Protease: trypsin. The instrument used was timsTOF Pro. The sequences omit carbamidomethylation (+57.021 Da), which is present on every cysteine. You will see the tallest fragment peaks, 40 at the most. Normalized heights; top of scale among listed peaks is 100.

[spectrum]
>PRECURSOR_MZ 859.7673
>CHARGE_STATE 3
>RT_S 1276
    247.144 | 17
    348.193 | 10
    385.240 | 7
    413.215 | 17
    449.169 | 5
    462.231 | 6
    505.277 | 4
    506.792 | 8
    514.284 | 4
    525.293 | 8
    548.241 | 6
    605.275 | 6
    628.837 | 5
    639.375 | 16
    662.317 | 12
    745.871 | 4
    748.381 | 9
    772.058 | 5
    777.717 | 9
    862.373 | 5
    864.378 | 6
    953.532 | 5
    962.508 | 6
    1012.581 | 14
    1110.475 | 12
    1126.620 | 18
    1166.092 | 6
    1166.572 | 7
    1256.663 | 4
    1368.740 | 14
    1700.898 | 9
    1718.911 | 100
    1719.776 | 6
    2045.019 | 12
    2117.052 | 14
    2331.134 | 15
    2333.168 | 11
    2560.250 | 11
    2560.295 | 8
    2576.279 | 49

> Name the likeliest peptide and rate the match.
FVTNAETM[Oxidation]EAVLENPYILIHEK, probability 99%

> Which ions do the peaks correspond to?
247.14 b2, 348.19 b3, 413.22 y3, 449.17 internal-AETM[Oxidation], 462.23 b4, 506.79 y8++, 639.38 y5, 662.32 b6, 777.72 y20+++, 1012.58 y8, 1110.48 b10, 1126.62 y9, 1166.09 y20++, 1368.74 y11, 2045.02 y17, 2331.13 y20